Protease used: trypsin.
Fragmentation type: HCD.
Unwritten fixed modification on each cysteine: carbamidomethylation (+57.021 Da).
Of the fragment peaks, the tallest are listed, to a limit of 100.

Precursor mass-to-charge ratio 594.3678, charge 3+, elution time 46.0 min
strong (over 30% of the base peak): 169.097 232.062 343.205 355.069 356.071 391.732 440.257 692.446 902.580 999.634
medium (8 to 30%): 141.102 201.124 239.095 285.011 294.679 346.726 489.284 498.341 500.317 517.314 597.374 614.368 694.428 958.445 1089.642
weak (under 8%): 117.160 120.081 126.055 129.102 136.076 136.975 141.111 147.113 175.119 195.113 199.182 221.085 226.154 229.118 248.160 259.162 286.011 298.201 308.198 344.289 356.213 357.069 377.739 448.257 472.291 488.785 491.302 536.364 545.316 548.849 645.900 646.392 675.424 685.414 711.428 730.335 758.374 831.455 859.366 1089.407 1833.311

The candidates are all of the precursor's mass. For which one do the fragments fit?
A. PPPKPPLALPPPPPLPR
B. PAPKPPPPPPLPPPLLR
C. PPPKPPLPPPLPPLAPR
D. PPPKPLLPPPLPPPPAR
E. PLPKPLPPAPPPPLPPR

Best fit: B

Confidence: 0.99
Fragment assignments:
m/z 175.12: y1
m/z 498.34: y4
m/z 298.20: y5(2+)
m/z 692.45: y6
m/z 346.73: y6(2+)
m/z 902.58: y8
m/z 999.63: y9
m/z 500.32: y9(2+)
m/z 548.85: y10(2+)
m/z 597.37: y11(2+)
m/z 645.90: y12(2+)
m/z 694.43: y13(2+)
m/z 169.10: b2
m/z 491.30: b5
m/z 294.68: b6(2+)
m/z 343.21: b7(2+)
m/z 391.73: b8(2+)
m/z 440.26: b9(2+)
m/z 488.79: b10(2+)
m/z 1089.64: b11
m/z 675.42: y6-17
m/z 141.10: a2
m/z 195.11: internal-PP
m/z 226.15: internal-PK
m/z 308.20: internal-PPL
m/z 517.31: internal-PKPPP
m/z 614.37: internal-PKPPPP
m/z 489.28: b10(2+) iso1